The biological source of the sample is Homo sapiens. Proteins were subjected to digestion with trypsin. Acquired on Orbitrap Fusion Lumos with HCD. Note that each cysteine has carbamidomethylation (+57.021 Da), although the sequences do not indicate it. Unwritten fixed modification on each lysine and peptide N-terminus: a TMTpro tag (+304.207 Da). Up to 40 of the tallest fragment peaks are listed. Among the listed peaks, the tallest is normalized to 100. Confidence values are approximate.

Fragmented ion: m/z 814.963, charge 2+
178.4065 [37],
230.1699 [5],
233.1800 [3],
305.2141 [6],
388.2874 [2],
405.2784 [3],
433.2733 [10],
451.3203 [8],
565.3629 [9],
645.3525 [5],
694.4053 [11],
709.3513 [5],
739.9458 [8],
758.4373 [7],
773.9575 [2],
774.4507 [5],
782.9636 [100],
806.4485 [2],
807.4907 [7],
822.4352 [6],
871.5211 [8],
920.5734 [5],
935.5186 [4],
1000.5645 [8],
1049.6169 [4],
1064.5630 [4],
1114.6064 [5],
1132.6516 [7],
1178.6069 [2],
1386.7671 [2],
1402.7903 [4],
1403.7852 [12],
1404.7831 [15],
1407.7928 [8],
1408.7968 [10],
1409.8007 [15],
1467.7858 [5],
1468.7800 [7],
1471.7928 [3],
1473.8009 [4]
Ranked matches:
1. QM[Oxidation]ELLENK, probability 99%
Monoisotopic mass: 1627.9100 Da
Explained intensity: 60%
Bond coverage: 7 of 7
Protein: Protein HTATIP2 (HTATIP2, Q9BUP3)
Taxon: Homo sapiens
Neutral mass: 1627.911 Da
Order not fixed by the main ion series: none
Peaks accounted for:
305.2141	cleaved tag
405.2784	a1
433.2733	b1
451.3203	y1
565.3629	y2
645.3525	b3-CH4SO
694.4053	y3
709.3513	b3
758.4373	b4-CH4SO
782.9636	parent-CH4SO^2
806.4485	parent-NH3^2
807.4907	y4
822.4352	b4
871.5211	b5-CH4SO
920.5734	y5
935.5186	b5
1000.5645	b6-CH4SO
1049.6169	y6
1064.5630	b6
1114.6064	b7-CH4SO
1132.6516	y7-CH4SO
1178.6069	b7